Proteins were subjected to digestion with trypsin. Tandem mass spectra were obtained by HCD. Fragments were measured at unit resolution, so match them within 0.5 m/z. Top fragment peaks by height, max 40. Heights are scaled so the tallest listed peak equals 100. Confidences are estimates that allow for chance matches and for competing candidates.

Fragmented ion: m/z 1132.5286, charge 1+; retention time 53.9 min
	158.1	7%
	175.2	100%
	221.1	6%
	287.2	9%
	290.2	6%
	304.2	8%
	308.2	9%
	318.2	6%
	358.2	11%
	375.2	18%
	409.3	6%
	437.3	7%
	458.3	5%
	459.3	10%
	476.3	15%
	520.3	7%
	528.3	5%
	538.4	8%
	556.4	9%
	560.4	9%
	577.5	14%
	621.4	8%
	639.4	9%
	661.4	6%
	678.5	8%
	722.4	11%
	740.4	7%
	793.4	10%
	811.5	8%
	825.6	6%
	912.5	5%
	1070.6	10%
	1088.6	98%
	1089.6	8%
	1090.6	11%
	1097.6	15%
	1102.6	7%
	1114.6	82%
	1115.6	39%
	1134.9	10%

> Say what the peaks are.
175.2 (y1), 287.2 (y2-NH3), 290.2 (b3-H2O), 308.2 (b3), 358.2 (y3-NH3), 375.2 (y3), 437.3 (b4-H2O), 459.3 (y4-NH3), 476.3 (y4), 528.3 (a5), 538.4 (b5-H2O), 556.4 (b5), 560.4 (y5-NH3), 577.5 (y5), 639.4 (b6-H2O), 678.5 (y6), 740.4 (b7-H2O), 811.5 (b8-H2O), 825.6 (y7), 912.5 (y8), 1114.6 (precursor-H2O)

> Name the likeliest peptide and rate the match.
- GYSFTTTAER (prob. 99%)

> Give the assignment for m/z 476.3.
The annotation at m/z 476.3 is y4, which stands for the last 4 residues (TAER), charge 1+.

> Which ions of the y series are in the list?
y1, y3, y4, y5, y6, y7 and y8.

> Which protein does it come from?
Actin, cytoplasmic 2 (ACTG1, P63261), residues 197 to 206 (not unique: other genes encoding it, 1).

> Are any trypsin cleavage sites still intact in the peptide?
No missed cleavages.